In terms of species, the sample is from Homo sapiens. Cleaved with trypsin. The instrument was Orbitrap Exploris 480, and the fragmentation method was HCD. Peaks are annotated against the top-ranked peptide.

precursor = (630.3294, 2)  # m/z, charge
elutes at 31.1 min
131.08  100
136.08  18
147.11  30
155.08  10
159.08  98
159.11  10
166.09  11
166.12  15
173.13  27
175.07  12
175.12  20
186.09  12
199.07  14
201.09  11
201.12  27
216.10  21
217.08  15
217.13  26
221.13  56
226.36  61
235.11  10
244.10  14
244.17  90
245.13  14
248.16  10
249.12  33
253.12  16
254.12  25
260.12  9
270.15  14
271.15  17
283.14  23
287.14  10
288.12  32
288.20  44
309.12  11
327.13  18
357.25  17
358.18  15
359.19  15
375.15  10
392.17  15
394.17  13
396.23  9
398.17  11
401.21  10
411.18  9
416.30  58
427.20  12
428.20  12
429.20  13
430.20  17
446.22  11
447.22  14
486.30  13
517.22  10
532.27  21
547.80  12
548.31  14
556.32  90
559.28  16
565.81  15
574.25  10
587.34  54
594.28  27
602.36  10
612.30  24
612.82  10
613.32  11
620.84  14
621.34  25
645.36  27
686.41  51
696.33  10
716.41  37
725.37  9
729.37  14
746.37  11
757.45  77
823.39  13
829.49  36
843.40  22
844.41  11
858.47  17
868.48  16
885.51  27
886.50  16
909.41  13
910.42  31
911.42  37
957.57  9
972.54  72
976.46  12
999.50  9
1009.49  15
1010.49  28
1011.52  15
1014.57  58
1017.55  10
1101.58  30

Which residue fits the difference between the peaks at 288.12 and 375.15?
Gap 87.03: serine (S), residue mass 87.03.

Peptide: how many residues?
12 amino acid residues.

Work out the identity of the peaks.
y1	147.11
y2	244.17
y3	357.25
y4	486.30
y5	587.34
y6	686.41
y7	757.45
y8	885.51
y9	972.54
y10	1101.58
b2	159.08
b3	288.12
b4	375.15
b6	574.25
y8-NH3	868.48
a2	131.08
a3	260.12
int(SQA)	287.14
int(AVTE)	401.21

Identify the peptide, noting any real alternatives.
  SAESQAVTELPK | firm, 99%

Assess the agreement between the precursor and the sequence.
Theoretical m/z 630.3275; mass error +3.0 ppm.